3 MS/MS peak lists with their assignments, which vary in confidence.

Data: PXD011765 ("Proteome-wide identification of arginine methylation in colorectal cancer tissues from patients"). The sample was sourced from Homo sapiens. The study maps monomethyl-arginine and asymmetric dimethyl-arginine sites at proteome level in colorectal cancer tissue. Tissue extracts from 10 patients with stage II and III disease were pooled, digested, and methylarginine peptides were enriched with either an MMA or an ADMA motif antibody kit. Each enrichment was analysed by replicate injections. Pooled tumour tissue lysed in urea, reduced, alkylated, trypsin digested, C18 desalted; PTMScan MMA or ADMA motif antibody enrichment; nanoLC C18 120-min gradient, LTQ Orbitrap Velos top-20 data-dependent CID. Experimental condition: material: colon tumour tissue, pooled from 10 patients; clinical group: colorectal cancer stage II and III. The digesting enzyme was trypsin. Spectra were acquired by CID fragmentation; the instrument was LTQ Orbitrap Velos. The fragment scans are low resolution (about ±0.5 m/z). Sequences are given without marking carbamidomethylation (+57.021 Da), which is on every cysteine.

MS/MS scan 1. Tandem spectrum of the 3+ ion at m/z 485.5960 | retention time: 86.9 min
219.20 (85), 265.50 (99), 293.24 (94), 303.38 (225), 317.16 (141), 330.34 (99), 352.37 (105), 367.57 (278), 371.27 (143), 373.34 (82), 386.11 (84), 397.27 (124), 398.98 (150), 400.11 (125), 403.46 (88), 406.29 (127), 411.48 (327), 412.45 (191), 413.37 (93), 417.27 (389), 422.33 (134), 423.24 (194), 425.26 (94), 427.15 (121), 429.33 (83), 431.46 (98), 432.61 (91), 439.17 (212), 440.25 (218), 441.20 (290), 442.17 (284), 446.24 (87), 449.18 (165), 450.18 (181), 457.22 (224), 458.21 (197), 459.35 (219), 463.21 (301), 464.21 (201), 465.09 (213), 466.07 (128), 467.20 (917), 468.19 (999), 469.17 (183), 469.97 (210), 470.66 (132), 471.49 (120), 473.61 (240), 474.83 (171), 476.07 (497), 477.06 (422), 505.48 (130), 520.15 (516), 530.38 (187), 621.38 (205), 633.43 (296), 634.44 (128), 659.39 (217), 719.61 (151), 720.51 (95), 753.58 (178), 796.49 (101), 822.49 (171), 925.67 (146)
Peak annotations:
  303.38 y2
  925.67 y7
  530.38 b4
  520.15 b8++
  373.34 a3
  330.34 b5++ or y5++
  398.98 y6++ or b6++
  463.21 y7++ or b7++
  659.39 b5 or y5
  796.49 y6 or b6
Assignment: ER(me)TEEHKDLRK (high)
Chemical formula: C60H103N21O21; Mass error: +1.7 ppm; Explained intensity: 15%; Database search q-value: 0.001

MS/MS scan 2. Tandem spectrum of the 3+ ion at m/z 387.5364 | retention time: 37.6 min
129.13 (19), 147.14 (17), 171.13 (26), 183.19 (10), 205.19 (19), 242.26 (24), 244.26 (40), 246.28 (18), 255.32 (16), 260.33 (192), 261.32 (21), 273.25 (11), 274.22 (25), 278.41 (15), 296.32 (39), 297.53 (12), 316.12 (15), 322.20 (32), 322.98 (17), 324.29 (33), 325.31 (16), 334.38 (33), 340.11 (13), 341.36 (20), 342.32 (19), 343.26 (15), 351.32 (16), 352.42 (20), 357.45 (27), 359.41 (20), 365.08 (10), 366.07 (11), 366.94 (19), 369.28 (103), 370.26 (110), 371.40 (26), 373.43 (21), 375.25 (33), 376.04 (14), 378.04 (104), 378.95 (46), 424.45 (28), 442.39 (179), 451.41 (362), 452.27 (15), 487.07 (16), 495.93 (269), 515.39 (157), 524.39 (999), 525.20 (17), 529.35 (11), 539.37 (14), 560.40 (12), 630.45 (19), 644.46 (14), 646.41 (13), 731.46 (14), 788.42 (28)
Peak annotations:
  260.33 y2
  373.43 y3
  274.22 b4++
  788.42 b6
  451.41 b7++
  442.39 b7-H2O++
Assignment: EECQQLIIK (low); else VASDLDRQEK (very low)

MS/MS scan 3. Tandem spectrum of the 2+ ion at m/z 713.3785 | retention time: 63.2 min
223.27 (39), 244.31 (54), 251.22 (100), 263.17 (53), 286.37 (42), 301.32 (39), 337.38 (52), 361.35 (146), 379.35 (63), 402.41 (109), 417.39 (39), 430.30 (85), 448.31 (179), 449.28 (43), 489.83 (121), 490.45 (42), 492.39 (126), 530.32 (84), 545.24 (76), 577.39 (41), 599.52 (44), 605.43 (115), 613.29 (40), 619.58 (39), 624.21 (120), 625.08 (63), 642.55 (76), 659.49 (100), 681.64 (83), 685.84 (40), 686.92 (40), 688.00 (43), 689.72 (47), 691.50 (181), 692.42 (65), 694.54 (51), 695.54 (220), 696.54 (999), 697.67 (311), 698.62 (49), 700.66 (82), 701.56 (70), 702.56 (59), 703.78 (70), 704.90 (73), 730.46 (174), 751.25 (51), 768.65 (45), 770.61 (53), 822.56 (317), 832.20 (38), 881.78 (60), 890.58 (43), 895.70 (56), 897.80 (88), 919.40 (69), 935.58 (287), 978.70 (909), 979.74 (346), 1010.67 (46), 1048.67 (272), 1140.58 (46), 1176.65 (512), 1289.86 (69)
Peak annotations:
  286.37 y2
  599.52 y5
  696.54 y6
  881.78 y8
  978.70 y9
  489.83 y9++
  263.17 b2
  448.31 b4
  545.24 b5
  730.46 b7
  1140.58 b11
  430.30 b4-H2O
  1010.67 b10-NH3
  449.28 b4 iso1
  697.67 y6 iso1
  979.74 y9 iso1
Assignment: FDGQPGQPSLLPR(me) (very high)
Chemical formula: C64H100N18O19; Mass error: +0.9 ppm; Explained intensity: 44%; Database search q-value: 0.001